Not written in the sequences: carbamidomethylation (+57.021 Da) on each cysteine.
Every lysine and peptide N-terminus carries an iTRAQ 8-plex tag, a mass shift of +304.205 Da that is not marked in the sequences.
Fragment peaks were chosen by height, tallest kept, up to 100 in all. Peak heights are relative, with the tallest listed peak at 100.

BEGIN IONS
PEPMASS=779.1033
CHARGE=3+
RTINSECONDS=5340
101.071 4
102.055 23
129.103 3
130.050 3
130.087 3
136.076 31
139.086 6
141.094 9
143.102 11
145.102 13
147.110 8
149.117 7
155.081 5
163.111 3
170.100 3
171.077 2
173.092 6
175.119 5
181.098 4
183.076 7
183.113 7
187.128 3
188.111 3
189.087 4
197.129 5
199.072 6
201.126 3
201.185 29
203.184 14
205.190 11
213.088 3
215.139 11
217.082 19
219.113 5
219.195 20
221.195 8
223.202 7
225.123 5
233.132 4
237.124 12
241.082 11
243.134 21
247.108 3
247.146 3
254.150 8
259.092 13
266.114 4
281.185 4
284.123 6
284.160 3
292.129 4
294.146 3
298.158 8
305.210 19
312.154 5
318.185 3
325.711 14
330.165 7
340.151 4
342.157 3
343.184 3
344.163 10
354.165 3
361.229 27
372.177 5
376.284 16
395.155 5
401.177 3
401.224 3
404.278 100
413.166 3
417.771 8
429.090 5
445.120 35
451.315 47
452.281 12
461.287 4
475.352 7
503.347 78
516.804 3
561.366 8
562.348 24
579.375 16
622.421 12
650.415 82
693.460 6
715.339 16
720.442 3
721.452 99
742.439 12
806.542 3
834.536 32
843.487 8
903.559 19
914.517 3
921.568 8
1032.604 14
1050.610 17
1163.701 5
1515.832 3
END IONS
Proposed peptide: VVFAISELEEATYQK
Confidence: secure, 99%
Modified residues: only the fixed ones; Matched intensity: 67%; Bonds covered: 13 of 14; Measured neutral mass: 2334.288 Da; Order not fixed by the main ion series: none
Peaks accounted for:
404.28	b1
721.45	b4
650.42	b3
503.35	b2
451.32	y1
834.54	b5
136.08	immonium Y
562.35	y2-NH3
102.06	immonium E
243.13	int EL
903.56	b6-H2O
305.21	cleaved tag
217.08	int SE
1050.61	b7
376.28	a1
579.38	y2
1032.60	b7-H2O
259.09	int EE
622.42	a3
742.44	y3
241.08	int EE-H2O
215.14	int EL-CO
843.49	y4
921.57	b6
561.37	y2-H2O
183.11	int IS-H2O
475.35	a2
330.17	int ISE
693.46	a4
173.09	int AT
199.07	int SE-H2O
219.11	int FA
312.15	int ISE-H2O
225.12	int EL-H2O
1163.70	b8
372.18	int ELE
155.08	int AT-H2O
101.07	immonium Q
189.09	int SE-CO
292.13	int YQ
914.52	y5
806.54	a5
247.15	int VF
201.13	int IS
318.19	int VFA
354.17	int ELE-H2O

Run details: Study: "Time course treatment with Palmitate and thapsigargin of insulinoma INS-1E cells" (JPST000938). Sample from Rattus rattus. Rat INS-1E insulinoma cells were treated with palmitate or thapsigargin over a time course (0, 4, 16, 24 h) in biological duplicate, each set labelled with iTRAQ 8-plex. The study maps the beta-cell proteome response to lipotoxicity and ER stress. Sample details: material: INS-1E insulinoma cells; strain: INS-1E. Peptides were generated by digestion with trypsin. Recorded with HCD fragmentation (instrument: LTQ Orbitrap Velos).